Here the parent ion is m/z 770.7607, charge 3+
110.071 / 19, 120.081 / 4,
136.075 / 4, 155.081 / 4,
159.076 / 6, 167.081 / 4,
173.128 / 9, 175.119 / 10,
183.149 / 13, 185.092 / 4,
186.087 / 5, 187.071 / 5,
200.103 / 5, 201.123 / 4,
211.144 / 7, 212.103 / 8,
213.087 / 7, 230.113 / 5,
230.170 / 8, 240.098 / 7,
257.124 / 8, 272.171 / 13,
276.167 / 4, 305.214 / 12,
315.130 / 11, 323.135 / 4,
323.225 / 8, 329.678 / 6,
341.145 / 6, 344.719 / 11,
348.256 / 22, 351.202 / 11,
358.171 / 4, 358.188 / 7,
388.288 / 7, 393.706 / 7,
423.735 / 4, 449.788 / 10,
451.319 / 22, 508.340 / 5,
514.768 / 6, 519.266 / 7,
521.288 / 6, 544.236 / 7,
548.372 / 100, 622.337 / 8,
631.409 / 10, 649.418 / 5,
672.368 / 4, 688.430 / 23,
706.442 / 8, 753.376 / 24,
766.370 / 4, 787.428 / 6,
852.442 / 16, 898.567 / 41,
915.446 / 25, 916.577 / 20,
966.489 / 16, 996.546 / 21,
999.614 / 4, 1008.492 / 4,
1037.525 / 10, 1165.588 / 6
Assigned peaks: 451.319 y1 +K(tmtpro), 548.372 y2 +P, 649.418 y3 +T, 706.442 y4 +G, 916.577 y6 +PL, 521.288 b2 +(tmtpro)-SE, 622.337 b3 +T, 753.376 b4 +M, 852.442 b5 +V, 966.489 b6 +N, 1037.525 b7 +A, 1165.588 b8 +Q, 631.409 y3-H2O, 688.430 y4-H2O, 344.719 y4-H2O^2+, 898.567 y6-H2O, 449.788 y6-H2O^2+, 999.614 y7-H2O, 159.076 internal-GT, 183.149 internal-PL-CO, 186.087 internal-NA, 200.103 internal-AQ, 211.144 internal-PL, 212.103 internal-QT-H2O, 230.113 internal-QT, 257.124 internal-QQ, 358.171 internal-QQT, 305.214 tag ion
ID: (tmtpro)-SETMVNAQQTPLGTPK(tmtpro) (confidence 99%)
Monoisotopic mass: 2309.2546 Da | Precursor error: +2.4 ppm | From protein: Paralemmin-1 (Palm, Q920Q0) | Position in protein: 132-147 | Species: Rattus norvegicus | Residues the ladder does not order: S1-E2, Q9-T10, P11-L12

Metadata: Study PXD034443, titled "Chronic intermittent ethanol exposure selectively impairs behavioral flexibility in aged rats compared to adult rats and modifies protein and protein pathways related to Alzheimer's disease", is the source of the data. Source species: Rattus norvegicus. Sample details: material: hippocampus; time: aged (70 weeks old at start); extract: phosphopeptide enrichment; tmt mix: ethanol gavage and water gavage rats; fraction: 4. Proteins were cut into peptides with trypsin. What were the spectra measured on? Q Exactive HF.